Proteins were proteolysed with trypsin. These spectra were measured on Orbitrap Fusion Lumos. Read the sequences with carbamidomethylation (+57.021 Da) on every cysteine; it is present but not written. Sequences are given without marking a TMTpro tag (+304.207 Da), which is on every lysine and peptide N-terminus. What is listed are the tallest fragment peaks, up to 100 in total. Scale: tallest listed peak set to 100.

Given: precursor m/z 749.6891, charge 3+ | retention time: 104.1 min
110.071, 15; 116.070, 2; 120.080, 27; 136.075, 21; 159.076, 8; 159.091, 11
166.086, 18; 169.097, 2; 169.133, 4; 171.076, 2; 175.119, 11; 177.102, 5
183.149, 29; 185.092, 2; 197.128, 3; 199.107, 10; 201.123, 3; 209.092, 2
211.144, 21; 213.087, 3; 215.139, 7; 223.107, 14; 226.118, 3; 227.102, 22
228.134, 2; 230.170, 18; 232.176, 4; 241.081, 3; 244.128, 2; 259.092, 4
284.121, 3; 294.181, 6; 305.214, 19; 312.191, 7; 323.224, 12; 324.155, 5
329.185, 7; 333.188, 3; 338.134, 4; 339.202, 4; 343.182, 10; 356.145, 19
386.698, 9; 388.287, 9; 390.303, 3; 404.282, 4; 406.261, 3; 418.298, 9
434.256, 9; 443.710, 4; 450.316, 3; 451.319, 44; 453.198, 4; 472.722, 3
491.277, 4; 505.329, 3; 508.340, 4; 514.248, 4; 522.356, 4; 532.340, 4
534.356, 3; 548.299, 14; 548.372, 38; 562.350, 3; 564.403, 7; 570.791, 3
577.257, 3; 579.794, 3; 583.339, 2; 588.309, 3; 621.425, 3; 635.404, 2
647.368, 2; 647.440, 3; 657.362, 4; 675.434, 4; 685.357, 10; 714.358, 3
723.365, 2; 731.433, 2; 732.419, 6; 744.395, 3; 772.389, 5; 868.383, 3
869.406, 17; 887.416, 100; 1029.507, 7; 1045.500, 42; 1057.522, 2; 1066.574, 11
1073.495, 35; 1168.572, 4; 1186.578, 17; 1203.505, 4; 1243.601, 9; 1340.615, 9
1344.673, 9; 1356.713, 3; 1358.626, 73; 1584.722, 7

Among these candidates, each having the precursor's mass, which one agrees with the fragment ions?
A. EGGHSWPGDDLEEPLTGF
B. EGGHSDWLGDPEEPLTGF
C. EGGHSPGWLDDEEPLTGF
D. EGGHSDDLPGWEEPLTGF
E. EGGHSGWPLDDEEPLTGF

Which one? B, EGGHSDWLGDPEEPLTGF.

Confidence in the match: confident
Peak labels:
mz,ion
110.071,immonium H
120.080,immonium F
159.076,internal-TG
159.091,immonium W
166.086,y1
183.149,internal-PL-28
185.092,internal-DP-28
197.128,internal-LT-18
199.107,internal-PE-28
209.092,internal-PE-18
211.144,internal-PL
213.087,internal-DP
215.139,internal-LT
223.107,y2
227.102,internal-PE
241.081,internal-EE-18
259.092,internal-EE
294.181,internal-PLT-18
305.214,intact tag
312.191,internal-PLT
324.155,y3
338.134,internal-PEE-18
343.182,b4^2
356.145,internal-PEE
386.698,b5^2
406.261,a1
434.256,b1
453.198,internal-PEEP
491.277,b2
548.299,b3
657.362,a4
685.357,b4
744.395,a5
772.389,b5
869.406,b6-18
887.416,b6
1045.500,a7
1073.495,b7
1168.572,b8-18
1186.578,b8
1243.601,b9
1340.615,b10-18
1358.626,b10
1584.722,b12